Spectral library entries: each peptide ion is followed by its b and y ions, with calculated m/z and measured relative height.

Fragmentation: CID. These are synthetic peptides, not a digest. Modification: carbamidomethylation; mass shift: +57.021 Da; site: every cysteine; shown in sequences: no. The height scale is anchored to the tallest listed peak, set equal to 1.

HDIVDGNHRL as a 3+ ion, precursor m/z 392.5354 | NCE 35
298.6668 1.00 y5^2
580.2725 0.44 b5
519.7700 0.37 y9^2
376.1721 0.30 b7^2
290.6399 0.29 b5^2
253.0931 0.27 b2
444.7016 0.20 b8^2
462.2565 0.17 y8^2
356.1803 0.16 y6^2
366.1772 0.14 b3
425.2619 0.14 y3
465.2456 0.13 b4
213.1346 0.10 y3^2
288.2030 0.08 y2
405.7145 0.08 y7^2
270.1561 0.07 y4^2
522.7521 0.07 b9^2
711.3533 0.07 y6
539.3049 0.06 y4
596.3263 0.06 y5
319.1506 0.05 b6^2
637.2940 0.04 b6
127.0502 0.02 b2^2
132.1019 0.02 y1
233.1264 0.02 b4^2
751.3369 0.02 b7
810.4217 0.01 y7

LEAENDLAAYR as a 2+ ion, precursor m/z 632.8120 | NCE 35
1022.4902 1.00 y9
409.2194 0.37 y3
822.4105 0.33 y7
480.2565 0.32 y4
243.1339 0.24 b2
951.4531 0.24 y8
338.1823 0.22 y2
593.3406 0.19 y5
511.7487 0.18 y9^2
708.3675 0.12 y6
856.4047 0.10 b8
927.4418 0.10 b9
443.2137 0.09 b4
785.3676 0.09 b7
1090.5051 0.09 b10
314.1711 0.08 b3
672.2835 0.07 b6
576.2700 0.06 y10^2
557.2566 0.05 b5
411.7089 0.02 y7^2
476.2302 0.02 y8^2
1151.5327 0.02 y10

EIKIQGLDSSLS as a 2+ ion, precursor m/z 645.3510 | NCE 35
492.7717 1.00 b9^2
984.5360 0.82 b9
592.8297 0.69 b11^2
391.7422 0.19 b7^2
508.2249 0.17 y5
678.3304 0.13 y7
612.3715 0.12 b5
621.3090 0.12 y6
484.3130 0.10 b4
536.2877 0.10 b10^2
1071.5681 0.10 b10
782.4771 0.09 b7
806.3890 0.07 y8
1047.5681 0.07 y10
919.4731 0.06 y9
669.3930 0.05 b6
897.5040 0.05 b8
219.1339 0.03 y2
243.1339 0.03 b2
306.1660 0.03 y3
371.2289 0.03 b3
393.1980 0.03 y4
524.2877 0.03 y10^2
580.8297 0.03 y11^2

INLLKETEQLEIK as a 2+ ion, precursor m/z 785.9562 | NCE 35
672.3926 1.00 y11^2
729.4141 0.75 y12^2
989.5150 0.64 y8
860.4724 0.40 y7
759.4247 0.32 y6
582.3973 0.26 b5
1311.7155 0.25 b11
711.4399 0.24 b6
1424.7996 0.20 b12
1182.6729 0.17 b10
502.3235 0.16 y4
630.3821 0.16 y5
389.2395 0.15 y3
356.2236 0.14 b6^2
941.5302 0.14 b8
260.1969 0.12 y2
1069.5887 0.11 b9
656.3614 0.10 b11^2
712.9034 0.10 b12^2
812.4876 0.10 b7
430.7398 0.03 y7^2
471.2687 0.03 b8^2
615.8506 0.03 y10^2
341.2183 0.02 b3
454.3024 0.02 b4
559.3086 0.02 y9^2
591.8401 0.02 b10^2
228.1343 0.01 b2
535.2980 0.01 b9^2

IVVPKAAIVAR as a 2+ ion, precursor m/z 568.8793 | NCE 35
825.5305 1.00 y8
413.2689 0.86 y8^2
462.8031 0.76 y9^2
537.3759 0.71 b5
600.3828 0.71 y6
512.3373 0.33 y10^2
213.1598 0.29 b2
175.1190 0.14 y1
364.7425 0.14 y7^2
529.3456 0.14 y5
312.2282 0.10 b3
446.3049 0.10 b9^2
924.5989 0.10 y9
458.3085 0.05 y4
728.4777 0.05 y7
962.6397 0.05 b10

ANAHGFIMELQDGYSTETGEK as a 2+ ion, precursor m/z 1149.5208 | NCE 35
971.4404 1.00 b9
1327.6012 0.80 y12
1587.6843 0.46 y14
1021.4622 0.37 y18^2
1456.6438 0.27 y13
1084.5244 0.26 b10
1904.8583 0.26 y17
1086.4586 0.25 y10
711.3573 0.22 b7
1700.7683 0.22 y15
1212.5830 0.21 b11
751.3469 0.20 y7
1214.5172 0.19 y11
1547.6947 0.19 b14
842.3978 0.15 b8
1056.9807 0.15 y19^2
598.2732 0.14 b6
1847.8368 0.11 y16
434.2245 0.09 y4
1864.8170 0.09 b17
664.3148 0.07 y6
563.2672 0.05 y5
914.4102 0.05 y8
1114.0022 0.05 y20^2
394.1833 0.04 b4
451.2048 0.04 b5
1384.6315 0.04 b13
1634.7268 0.04 b15
1965.8647 0.04 b18
1011.9467 0.03 b19^2
1076.4680 0.03 b20^2
1735.7744 0.02 b16
983.4360 0.01 b18^2